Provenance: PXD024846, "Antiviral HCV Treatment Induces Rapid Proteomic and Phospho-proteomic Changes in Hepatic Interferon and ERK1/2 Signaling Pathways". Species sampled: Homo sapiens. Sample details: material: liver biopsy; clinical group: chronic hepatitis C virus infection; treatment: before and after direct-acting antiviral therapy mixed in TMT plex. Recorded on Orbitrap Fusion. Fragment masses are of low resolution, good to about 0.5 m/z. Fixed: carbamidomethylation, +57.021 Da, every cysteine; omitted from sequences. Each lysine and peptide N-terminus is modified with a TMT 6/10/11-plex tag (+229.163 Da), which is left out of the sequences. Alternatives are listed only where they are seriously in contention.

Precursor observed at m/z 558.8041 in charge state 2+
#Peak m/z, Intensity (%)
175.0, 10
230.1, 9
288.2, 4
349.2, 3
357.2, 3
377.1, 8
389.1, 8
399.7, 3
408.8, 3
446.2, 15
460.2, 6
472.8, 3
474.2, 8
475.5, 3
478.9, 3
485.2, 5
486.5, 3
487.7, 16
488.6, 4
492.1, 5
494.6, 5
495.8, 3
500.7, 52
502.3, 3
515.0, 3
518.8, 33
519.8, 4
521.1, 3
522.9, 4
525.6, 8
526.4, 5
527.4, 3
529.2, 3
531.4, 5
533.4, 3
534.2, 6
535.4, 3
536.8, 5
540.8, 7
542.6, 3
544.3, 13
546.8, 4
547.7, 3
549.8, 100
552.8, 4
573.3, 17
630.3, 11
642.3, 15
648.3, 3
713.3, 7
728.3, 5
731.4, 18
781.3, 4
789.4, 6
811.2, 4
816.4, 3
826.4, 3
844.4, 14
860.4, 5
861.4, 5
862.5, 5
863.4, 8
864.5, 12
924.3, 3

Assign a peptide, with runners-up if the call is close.
FS[Phospho]IATLR
Match confidence: 0.99

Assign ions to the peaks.
y1 at 175.0, y2 at 288.2, a1 at 349.2, b1 at 377.1, y3 at 389.1, b2-98 at 446.2, y4 at 460.2, b2 at 544.3, parent-18^2 at 549.8, y5 at 573.3, b4-98 at 630.3, y6-98 at 642.3, b4 at 728.3, b5-98 at 731.4, b5-18 at 811.2, b6-98 at 844.4, b6-18 at 924.3

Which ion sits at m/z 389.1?
That peak, m/z 389.1, is y3: the last 3 residues (TLR), charge 1+.

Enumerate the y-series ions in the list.
y1, y2, y3, y4 and y5.

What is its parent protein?
Cytochrome P450 2A13 (CYP2A13, Q16696), residues 130 to 136 (not unique: other genes encoding it, 1).

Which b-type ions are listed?
b1, b2 and b4.